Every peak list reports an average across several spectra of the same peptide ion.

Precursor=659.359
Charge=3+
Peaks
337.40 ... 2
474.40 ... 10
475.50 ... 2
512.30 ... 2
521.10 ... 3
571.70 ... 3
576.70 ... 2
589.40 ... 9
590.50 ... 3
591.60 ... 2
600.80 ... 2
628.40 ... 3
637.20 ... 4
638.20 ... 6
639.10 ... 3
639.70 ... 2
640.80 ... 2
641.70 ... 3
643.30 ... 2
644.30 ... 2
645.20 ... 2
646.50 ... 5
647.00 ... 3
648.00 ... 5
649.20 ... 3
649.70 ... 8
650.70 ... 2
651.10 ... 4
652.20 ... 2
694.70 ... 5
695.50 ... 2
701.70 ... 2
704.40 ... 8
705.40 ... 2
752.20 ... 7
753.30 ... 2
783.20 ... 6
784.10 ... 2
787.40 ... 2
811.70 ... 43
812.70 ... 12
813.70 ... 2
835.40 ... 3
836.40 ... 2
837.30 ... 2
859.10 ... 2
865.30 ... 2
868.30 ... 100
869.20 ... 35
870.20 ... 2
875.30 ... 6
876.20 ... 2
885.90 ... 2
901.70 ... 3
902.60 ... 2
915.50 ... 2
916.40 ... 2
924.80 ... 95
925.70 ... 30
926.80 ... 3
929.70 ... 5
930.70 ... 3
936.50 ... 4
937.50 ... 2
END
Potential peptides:
1) KLIGYRPLVTMDDAVER - 0.99
Theoretical neutral mass: 1975.0561 Da
Explained intensity: 56%
From protein: Sterol-4-alpha-carboxylate 3-dehydrogenase, decarboxylating (Nsdhl, Q5PPL3)
Residues: 334-350
Taxon: Rattus norvegicus
Residues the ladder does not order: G4-V9, A14-R17
Fragment annotation: 868.30 y15++ | 924.80 y16++ | 811.70 y14++ | 474.40 y4+ | 589.40 y5+ | 704.40 y6+ | 936.50 y8+ | 835.40 y7+ | 590.50 y5+ isotope | 475.50 y4+ isotope | 705.40 y6+ isotope | 937.50 y8+ isotope | 836.40 y7+ isotope

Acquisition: Species of origin: Rattus norvegicus. Frag. method: CID. Fragment tolerance: 0.5 m/z.